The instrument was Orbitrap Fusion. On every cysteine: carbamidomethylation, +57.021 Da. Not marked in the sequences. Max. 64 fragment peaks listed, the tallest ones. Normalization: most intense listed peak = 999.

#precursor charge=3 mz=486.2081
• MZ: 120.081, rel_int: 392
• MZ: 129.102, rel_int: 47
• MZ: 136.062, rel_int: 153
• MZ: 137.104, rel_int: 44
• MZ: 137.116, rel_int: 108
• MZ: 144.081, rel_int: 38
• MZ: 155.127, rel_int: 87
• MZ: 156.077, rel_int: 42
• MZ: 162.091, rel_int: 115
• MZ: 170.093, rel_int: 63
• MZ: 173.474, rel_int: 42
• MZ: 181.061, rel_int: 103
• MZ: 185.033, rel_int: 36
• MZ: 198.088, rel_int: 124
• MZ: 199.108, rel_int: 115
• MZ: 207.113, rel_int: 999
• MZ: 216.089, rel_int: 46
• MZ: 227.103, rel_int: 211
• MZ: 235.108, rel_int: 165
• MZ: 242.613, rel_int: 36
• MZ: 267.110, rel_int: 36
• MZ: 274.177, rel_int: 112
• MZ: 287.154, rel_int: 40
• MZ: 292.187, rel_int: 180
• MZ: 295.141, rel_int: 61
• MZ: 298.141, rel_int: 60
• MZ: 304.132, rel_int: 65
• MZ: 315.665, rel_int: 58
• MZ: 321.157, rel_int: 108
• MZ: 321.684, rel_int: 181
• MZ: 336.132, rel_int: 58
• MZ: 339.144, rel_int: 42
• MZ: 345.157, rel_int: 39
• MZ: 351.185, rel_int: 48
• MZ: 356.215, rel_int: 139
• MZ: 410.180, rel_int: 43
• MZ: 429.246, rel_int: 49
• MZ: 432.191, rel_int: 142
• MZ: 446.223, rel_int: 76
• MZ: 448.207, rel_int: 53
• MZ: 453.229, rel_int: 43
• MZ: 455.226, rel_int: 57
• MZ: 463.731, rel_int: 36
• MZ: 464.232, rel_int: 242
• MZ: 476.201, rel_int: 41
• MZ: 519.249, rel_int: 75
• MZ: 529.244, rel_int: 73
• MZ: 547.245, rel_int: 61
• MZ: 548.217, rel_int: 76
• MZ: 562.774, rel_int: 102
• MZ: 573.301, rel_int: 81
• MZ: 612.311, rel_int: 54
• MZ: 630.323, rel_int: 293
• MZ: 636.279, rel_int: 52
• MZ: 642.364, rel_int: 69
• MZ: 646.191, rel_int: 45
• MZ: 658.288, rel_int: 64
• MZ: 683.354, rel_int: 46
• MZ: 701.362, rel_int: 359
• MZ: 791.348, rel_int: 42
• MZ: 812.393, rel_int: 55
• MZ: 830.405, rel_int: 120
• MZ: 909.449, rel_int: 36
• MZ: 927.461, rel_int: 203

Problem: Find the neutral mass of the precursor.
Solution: 1455.602 Da, calculated as (m/z − 1.00728) × 3.

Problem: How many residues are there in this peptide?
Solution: A total of 13 residues.

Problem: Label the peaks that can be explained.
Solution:
ion	m/z
y_1 +K(+8)	155.127
y_2 +H	292.187
y_3 +H	429.246
y_5 +GS	573.301
y_5 2+	287.154
y_6 +G	630.323
y_6 2+	315.665
y_7 +A	701.362
y_7 2+	351.185
y_8 +E	830.405
y_9 +P	927.461
y_9 2+	464.232
b_2 +SF	235.108
y_1-H2O	137.116
y_2-H2O	274.177
y_6-H2O	612.311
y_7-H2O	683.354
y_8-H2O	812.393
y_9-H2O	909.449
y_9-H2O 2+	455.226
y_11-H3PO4 2+	562.774
b_3-H3PO4	304.132
b_4-H3PO4	432.191
b_5-H3PO4	529.244
b_6-H3PO4	658.288
a_2	207.113
int PE-CO	199.108
int PE	227.103
int PEA	298.141
int GGSH	339.144
immonium F	120.081

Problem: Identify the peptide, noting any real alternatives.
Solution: {"SFS(ph)QPEAGGSHHK(+8)": "98%"}

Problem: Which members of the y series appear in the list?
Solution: y1, y2, y3, y5, y6, y7, y8 and y9.